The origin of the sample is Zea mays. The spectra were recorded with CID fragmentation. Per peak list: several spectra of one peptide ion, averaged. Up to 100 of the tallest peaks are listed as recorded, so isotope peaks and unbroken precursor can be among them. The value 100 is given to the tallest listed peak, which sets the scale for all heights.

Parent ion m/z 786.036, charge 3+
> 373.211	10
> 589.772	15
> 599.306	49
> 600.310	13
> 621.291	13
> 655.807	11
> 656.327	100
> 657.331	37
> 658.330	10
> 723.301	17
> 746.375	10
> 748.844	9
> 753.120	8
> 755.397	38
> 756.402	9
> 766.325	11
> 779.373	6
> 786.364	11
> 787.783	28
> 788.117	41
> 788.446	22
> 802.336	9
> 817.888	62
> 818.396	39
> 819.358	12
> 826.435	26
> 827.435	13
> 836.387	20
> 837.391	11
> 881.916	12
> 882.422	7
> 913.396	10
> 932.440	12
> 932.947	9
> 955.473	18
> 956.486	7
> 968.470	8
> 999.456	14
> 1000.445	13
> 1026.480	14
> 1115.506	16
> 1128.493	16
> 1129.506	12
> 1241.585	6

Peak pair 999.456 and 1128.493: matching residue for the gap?
It works out to 129.037, which fits glutamate (E) (residue mass 129.043).

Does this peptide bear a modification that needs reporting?
Yes, it carries oxidation on M2 and carbamidomethylation on C11.

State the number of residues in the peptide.
Length: 20 residues.

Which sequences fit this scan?
YM(ox)VANQLYELC(cam)EAVGPEPTR
Est. probability: 99%

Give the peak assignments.
y6: 656.327
y5: 599.306
y7: 755.397
y6 isotope: 657.331
y8: 826.435
b7: 836.387
y9: 955.473
b6: 723.301
b9: 1128.493
y10: 1115.506
b8: 999.456
y8 isotope: 827.435
b8 isotope: 1000.445
y5 isotope: 600.310
b7-NH3: 819.358
b9 isotope: 1129.506
b7 isotope: 837.391
y3: 373.211
y6 2nd isotope: 658.330
y7 isotope: 756.402
y9 isotope: 956.486
b10: 1241.585

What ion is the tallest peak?
The ion observed at m/z 656.327 is y6. It represents the last 6 residues (GPEPTR), charge 1+.

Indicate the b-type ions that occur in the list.
b6, b7, b8, b9 and b10.

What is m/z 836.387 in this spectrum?
The peak at m/z 836.387 belongs to b7, i.e. the first 7 residues (YMVANQL), charge 1+.